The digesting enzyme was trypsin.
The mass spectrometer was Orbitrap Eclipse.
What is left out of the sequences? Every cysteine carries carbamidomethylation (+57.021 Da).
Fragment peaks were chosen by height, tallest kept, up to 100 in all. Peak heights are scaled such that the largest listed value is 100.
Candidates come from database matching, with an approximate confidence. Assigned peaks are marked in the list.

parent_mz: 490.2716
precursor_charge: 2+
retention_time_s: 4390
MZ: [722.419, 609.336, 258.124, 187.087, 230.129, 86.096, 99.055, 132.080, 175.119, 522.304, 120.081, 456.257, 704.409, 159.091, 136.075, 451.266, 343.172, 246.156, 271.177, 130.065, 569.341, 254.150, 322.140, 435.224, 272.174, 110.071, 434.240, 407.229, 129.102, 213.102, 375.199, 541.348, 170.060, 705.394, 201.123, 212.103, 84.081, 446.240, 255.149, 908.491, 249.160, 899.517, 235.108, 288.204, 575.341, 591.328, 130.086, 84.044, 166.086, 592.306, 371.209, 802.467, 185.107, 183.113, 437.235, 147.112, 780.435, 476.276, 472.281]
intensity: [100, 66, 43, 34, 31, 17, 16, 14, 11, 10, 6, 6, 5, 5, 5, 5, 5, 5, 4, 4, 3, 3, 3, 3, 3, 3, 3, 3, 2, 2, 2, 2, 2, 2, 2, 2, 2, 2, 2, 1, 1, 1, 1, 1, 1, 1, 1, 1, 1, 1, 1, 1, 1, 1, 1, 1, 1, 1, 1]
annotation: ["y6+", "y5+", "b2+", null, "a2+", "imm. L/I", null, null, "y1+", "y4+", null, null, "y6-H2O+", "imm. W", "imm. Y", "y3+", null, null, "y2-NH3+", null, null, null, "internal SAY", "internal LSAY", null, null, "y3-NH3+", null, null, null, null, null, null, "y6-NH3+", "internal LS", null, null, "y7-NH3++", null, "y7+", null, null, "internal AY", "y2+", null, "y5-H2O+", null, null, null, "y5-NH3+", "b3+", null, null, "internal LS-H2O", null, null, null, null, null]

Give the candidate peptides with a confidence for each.
AWLSAYIR, confident

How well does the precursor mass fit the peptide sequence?
A theoretical m/z of 490.2716 puts the error at -0.1 ppm.